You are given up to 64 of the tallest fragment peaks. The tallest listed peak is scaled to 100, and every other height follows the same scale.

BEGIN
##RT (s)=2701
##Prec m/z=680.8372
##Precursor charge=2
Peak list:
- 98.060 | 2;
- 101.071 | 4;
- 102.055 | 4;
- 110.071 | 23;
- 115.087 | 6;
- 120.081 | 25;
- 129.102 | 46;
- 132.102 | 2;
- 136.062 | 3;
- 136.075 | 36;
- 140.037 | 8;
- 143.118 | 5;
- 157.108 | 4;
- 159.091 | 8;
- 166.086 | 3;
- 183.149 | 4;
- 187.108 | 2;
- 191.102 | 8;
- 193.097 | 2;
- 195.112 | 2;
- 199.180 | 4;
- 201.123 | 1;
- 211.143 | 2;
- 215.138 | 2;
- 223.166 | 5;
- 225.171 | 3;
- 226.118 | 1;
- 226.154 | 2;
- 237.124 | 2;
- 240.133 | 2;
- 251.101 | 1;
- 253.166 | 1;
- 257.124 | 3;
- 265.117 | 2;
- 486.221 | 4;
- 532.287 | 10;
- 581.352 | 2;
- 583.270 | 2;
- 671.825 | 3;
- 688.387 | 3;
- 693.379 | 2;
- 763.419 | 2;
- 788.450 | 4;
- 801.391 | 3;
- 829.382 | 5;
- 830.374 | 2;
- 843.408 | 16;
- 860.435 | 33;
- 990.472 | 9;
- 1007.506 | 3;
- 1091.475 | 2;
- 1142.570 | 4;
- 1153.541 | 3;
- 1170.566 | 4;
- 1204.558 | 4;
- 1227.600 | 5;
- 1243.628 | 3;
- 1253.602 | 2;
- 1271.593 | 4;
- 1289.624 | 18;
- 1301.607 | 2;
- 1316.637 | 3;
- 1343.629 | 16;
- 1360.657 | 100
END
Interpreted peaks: 191.102 -> y2 +TA, 829.382 -> y7, 1091.475 -> y9 +FD, 1204.558 -> y10 +L, 532.287 -> b4, 688.387 -> b5 +R, 860.435 -> b7 +GD, 1007.506 -> b8 +F, 1170.566 -> b9 +Y, 253.166 -> b2-NH3, 843.408 -> b7-NH3, 990.472 -> b8-NH3, 1153.541 -> b9-NH3, 1253.602 -> b10-H2O, 1142.570 -> a9, 671.825 -> prec-H2O 2+, 1360.657 -> prec, 120.081 -> imm F, 136.075 -> imm Y
Possible sequences:
  RLFDRGDFYTA (0.99)
Modified residues: none
Chemical formula: C62H89N17O18
Theoretical neutral mass: 1359.6571 Da
Error: +2.0 ppm
Intensity explained: 55%
Bonds covered: 7 of 10
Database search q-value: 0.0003
From protein: DNA mismatch repair protein Msh2 (MSH2, P43246)
Location: 35-45
Protein's organism: Homo sapiens
Neutral mass: 1359.660 Da
Order not fixed by the main ion series: F3-D4, G6-D7, T10-A11

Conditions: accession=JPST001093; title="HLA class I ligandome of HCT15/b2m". The sample derives from Homo sapiens. Immunopeptidomics study profiling the HLA class I ligandome (peptides presented by HLA class I) of the colorectal cancer cell line HCT15 carrying beta-2-microglobulin (HCT15/b2m). HLA class I complexes were immunoprecipitated with the W6/32 antibody and the eluted peptides analysed by LC-MS/MS; a single run is deposited. Which protease was used? None; the peptides were measured undigested. Data acquired on Q Exactive.